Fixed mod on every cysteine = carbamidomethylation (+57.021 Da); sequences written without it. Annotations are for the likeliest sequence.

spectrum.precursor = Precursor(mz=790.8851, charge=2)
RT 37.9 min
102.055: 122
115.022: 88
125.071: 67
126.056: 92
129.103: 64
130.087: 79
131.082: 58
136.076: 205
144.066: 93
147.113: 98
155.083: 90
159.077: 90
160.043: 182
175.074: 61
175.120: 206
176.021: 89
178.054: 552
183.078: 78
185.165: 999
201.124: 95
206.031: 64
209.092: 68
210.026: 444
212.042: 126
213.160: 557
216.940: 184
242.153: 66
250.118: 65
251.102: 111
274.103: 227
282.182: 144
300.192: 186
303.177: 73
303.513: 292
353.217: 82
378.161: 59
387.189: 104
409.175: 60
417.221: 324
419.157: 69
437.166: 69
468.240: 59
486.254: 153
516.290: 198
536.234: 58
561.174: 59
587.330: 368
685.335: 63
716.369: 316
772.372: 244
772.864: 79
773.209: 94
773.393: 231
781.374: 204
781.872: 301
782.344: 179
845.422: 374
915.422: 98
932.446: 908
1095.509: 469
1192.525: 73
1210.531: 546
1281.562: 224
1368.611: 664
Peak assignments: no assignments
Proposed peptide: unassigned

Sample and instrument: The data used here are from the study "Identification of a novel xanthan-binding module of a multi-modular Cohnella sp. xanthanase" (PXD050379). The sample originates from Cohnella sp. Recorded for this sample: strain: 56 VKM B-36720; genome: JAZDQE000000000; material: culture supernatant (secretome); extract: in-gel tryptic digest. Enzymatic digestion was performed using trypsin. The mass spectrometer used was Q Exactive HF, with HCD as the fragmentation method.